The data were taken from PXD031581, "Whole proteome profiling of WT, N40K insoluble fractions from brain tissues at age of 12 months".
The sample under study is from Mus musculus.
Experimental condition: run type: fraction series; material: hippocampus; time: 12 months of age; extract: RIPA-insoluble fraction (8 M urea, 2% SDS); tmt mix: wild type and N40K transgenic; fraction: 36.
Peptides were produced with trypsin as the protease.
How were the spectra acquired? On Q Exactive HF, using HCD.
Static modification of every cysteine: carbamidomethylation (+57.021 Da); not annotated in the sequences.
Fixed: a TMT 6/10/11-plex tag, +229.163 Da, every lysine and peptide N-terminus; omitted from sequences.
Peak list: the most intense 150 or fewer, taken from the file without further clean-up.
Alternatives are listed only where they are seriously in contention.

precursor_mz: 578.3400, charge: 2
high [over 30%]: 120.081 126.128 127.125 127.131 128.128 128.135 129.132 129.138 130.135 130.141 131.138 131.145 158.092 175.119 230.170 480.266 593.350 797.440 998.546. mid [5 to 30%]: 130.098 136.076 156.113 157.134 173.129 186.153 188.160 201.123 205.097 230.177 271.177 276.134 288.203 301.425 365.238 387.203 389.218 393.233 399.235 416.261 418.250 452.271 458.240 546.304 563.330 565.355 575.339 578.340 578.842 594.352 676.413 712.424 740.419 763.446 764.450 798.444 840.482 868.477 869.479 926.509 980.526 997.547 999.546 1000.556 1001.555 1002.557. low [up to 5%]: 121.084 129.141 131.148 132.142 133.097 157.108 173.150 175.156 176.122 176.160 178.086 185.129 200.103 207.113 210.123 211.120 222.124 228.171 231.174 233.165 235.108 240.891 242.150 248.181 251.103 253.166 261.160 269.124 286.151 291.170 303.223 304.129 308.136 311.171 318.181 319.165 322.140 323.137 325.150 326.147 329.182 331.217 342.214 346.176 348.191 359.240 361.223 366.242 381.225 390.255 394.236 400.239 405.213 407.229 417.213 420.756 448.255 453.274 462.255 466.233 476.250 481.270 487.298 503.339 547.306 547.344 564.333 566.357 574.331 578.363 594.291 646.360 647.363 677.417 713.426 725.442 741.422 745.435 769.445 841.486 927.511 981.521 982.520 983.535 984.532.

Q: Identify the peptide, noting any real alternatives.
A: YSLFGALR (confidence 99%)

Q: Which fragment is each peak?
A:
  175.119 y1 +R
  288.203 y2 +L
  359.240 y3 +A
  416.261 y4 +G
  563.330 y5 +F
  676.413 y6 +L
  763.446 y7 +S
  393.233 b1 +Y
  480.266 b2 +S
  593.350 b3 +L
  740.419 b4 +F
  797.440 b5 +G
  868.477 b6 +A
  157.108 y1-H2O
  158.092 y1-NH3
  271.177 y2-NH3
  342.214 y3-NH3
  399.235 y4-NH3
  546.304 y5-NH3
  745.435 y7-H2O
  462.255 b2-H2O
  575.339 b3-H2O
  365.238 a1
  452.271 a2
  565.355 a3
  712.424 a4
  769.445 a5
  840.482 a6
  578.340 parent^2
  157.134 internal AL-CO
  173.129 internal SL-CO
  185.129 internal AL
  201.123 internal SL
  205.097 internal FG
  233.165 internal LF-CO
  242.150 internal GAL
  261.160 internal LF
  276.134 internal FGA
  318.181 internal LFG
  348.191 internal SLF
  389.218 internal LFGA
  405.213 internal SLFG
  120.081 imm F
  136.076 imm Y
  230.170 intact tag
  126.128 reporter ion
  127.125 reporter ion
  127.131 reporter ion
  128.128 reporter ion
  128.135 reporter ion
  129.132 reporter ion
  129.138 reporter ion
  129.141 reporter ion
  130.135 reporter ion
  130.141 reporter ion
  131.138 reporter ion
  131.145 reporter ion
  131.148 reporter ion
  121.084 imm F isotope
  132.142 reporter ion isotope
  176.122 y1 isotope
  231.174 intact tag isotope
  366.242 a1 isotope
  394.236 b1 isotope
  400.239 y4-NH3 isotope
  453.274 a2 isotope
  481.270 b2 isotope
  547.306 y5-NH3 isotope
  564.333 y5 isotope
  566.357 a3 isotope
  578.842 parent^2 isotope
  594.352 b3 isotope
  677.417 y6 isotope
  713.426 a4 isotope
  741.422 b4 isotope
  764.450 y7 isotope
  798.444 b5 isotope
  841.486 a6 isotope
  869.479 b6 isotope

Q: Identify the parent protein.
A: NADH-ubiquinone oxidoreductase chain 1 (Mtnd1, P03888), residues 127 to 134; number of other genes with the same peptide: 2.

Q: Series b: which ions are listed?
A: b1, b2, b3, b4, b5 and b6.